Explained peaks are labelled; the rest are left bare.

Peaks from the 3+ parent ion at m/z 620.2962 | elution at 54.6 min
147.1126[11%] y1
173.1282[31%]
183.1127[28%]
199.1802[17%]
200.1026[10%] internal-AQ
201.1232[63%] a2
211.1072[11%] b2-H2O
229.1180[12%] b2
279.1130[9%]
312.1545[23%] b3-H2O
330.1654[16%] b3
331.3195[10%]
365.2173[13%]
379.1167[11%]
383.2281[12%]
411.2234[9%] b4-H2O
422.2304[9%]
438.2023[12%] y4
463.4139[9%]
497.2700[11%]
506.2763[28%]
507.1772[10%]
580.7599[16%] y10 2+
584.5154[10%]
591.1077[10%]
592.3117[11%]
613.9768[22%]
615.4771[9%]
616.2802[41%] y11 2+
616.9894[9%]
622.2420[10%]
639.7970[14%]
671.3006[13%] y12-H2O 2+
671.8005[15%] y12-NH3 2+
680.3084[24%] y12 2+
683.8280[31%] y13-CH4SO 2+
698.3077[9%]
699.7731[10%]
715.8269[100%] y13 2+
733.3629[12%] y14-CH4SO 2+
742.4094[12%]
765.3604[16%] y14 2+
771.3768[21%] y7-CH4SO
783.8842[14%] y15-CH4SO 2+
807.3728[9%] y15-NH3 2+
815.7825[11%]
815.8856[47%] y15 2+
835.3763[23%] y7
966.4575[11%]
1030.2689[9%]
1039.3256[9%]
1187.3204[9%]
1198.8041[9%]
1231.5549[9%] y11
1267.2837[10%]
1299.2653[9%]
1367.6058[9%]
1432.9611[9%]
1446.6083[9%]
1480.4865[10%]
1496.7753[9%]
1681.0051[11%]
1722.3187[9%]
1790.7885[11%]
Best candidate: EVTVAQATSHPNWSM[Oxidation]GK, probability 99%
Elemental formula: C79H123N23O27S
Monoisotopic mass: 1857.8679 Da
Error: -0.6 ppm
Matched intensity: 54%
Bond coverage: 9 of 16
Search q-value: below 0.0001
Stretches of unproven order: E1-V2, T8-H10, P11-W13, S14-G16

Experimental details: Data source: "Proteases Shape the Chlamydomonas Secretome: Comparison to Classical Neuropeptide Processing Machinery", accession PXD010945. Derived from Chlamydomonas reinhardtii. Sample details: material: soluble secretome of mating gametes; extract: SDS-PAGE gel slice, tryptic digest. Proteins were cut into peptides with trypsin. Note that the instrument was Orbitrap Fusion.